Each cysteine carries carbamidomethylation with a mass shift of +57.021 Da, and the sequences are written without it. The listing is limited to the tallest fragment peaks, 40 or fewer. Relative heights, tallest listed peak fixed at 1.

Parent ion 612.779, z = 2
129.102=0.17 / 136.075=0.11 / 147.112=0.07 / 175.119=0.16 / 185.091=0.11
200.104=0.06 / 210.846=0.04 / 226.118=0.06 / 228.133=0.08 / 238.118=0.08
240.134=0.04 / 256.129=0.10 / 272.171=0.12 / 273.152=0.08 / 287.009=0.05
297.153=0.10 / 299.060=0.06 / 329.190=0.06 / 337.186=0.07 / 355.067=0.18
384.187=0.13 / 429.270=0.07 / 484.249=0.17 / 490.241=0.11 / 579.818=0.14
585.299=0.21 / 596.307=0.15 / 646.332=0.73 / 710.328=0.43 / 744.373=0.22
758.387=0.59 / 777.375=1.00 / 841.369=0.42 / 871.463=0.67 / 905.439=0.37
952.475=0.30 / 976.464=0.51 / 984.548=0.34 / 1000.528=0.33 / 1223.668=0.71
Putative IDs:
1) SPAQMGVTM[+15.9949]MR (0.55)
2) SPAQMGVTMM[+15.9949]R (0.40)
The peaks do not settle the modification site.
Taxon: Chlamydomonas reinhardtii
Assignments (first sequence):
- 175.119: y1
- 185.091: b2
- 228.133: a3
- 238.118: b3-H2O
- 256.129: b3
- 384.187: b4
- 490.241: y4-CH4SO
- 646.332: y6-CH4SO
- 710.328: y6
- 777.375: y7-CH4SO
- 841.369: y7
- 976.464: y9-CH4SO

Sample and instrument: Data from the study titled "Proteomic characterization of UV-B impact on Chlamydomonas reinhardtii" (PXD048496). Origin (species): Chlamydomonas reinhardtii. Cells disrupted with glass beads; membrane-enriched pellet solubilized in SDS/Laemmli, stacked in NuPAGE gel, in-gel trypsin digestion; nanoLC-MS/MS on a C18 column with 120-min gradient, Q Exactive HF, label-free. Experimental condition: material: cells, membrane-enriched pellet; treatment: control (UV-B blocked); time: 16 h; medium: High Salt Medium. Peptides were produced with trypsin as the protease. The instrument in this experiment was Q Exactive HF.